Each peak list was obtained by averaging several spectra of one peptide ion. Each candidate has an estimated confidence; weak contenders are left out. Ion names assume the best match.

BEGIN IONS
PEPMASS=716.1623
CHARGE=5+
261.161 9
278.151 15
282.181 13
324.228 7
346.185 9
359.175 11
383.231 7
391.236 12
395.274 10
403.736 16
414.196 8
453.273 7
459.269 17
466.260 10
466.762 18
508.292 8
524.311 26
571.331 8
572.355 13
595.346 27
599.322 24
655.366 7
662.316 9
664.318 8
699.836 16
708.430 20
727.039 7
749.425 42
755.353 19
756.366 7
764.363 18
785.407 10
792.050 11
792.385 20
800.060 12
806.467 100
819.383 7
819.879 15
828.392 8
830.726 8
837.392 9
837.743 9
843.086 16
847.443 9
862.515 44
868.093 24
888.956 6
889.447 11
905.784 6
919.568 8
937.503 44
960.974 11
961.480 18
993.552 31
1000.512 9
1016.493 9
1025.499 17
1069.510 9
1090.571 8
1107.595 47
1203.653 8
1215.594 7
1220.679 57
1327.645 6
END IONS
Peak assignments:
346.185 y3
459.269 y4
572.355 y5
806.467 y7
403.736 y7^2
1327.645 y9
664.318 y9^2
764.363 y11^2
828.392 y12^2
1025.499 y16^2
843.086 y20^3
282.181 b3
395.274 b4
524.311 b5
595.346 b6
708.430 b7
937.503 b9
1107.595 b11
755.353 y11-H2O^2
819.383 y12-H2O^2
819.879 y12-NH3^2
1016.493 y16-H2O^2
1090.571 b11-NH3
847.443 b16-H2O^2
324.228 int. PIL
414.196 int. ALND
453.273 int. PILE
Possible identities:
1. APILEALNDLGYEKPSPIQAEC(gsh)IPHLLNGR (high)
Mods: glutathionylation on C22 | Formula: C156H250N42O50S2 | Calculated monoisotopic mass: 3575.7752 Da | Protein match: ATP-dependent RNA helicase DeaD (deaD, P0A9P6) | Taxon: Escherichia coli | Stretches of unproven order: A1-I3, N8-D9, Y12-K14, P15-I18, A20-E21, C22-I23, P24-H25, N28-R30

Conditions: Species of origin: Escherichia coli. Fragmentation method: HCD.